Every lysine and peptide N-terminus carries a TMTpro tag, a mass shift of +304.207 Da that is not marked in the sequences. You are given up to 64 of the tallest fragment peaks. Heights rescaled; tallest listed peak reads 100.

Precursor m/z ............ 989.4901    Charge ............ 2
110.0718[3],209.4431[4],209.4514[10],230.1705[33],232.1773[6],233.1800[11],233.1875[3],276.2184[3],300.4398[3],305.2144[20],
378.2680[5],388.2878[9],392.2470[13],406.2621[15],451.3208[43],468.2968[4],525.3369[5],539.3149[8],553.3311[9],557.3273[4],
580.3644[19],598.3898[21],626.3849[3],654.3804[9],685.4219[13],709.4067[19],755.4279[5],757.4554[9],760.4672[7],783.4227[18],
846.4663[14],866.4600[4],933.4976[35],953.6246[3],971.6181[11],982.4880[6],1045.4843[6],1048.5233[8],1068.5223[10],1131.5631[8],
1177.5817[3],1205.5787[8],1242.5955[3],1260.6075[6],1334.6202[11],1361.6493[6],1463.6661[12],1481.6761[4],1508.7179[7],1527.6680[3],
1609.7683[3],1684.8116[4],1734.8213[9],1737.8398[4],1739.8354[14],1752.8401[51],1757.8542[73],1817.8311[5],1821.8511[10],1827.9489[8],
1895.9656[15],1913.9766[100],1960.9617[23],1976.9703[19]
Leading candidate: TFTEM[+15.9949]DSHEEK - 99%
Calculated monoisotopic mass: 1976.9647 Da
Explained intensity: 37%
Bond coverage: 10 of 10
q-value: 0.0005
Taxon: Homo sapiens
Peak identities:
m/z 451.3208: y1
m/z 580.3644: y2
m/z 709.4067: y3
m/z 846.4663: y4
m/z 933.4976: y5
m/z 1048.5233: y6
m/z 406.2621: b1
m/z 553.3311: b2
m/z 654.3804: b3
m/z 783.4227: b4
m/z 1045.4843: b6
m/z 1527.6680: b10
m/z 1131.5631: y7-CH4SO
m/z 1260.6075: y8-CH4SO
m/z 1361.6493: y9-CH4SO
m/z 1508.7179: y10-CH4SO
m/z 866.4600: b5-CH4SO
m/z 1068.5223: b7-CH4SO
m/z 1205.5787: b8-CH4SO
m/z 1334.6202: b9-CH4SO
m/z 1463.6661: b10-CH4SO
m/z 378.2680: a1
m/z 525.3369: a2
m/z 626.3849: a3
m/z 755.4279: a4
m/z 110.0718: imm. H
m/z 305.2144: cleaved tag

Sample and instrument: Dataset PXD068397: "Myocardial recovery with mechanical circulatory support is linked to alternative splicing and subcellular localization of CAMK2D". The sample was sourced from Homo sapiens. The peptides result from digestion with trypsin. Source instrument: Q Exactive HF-X. Note that fragments of known charge are reported as if singly charged.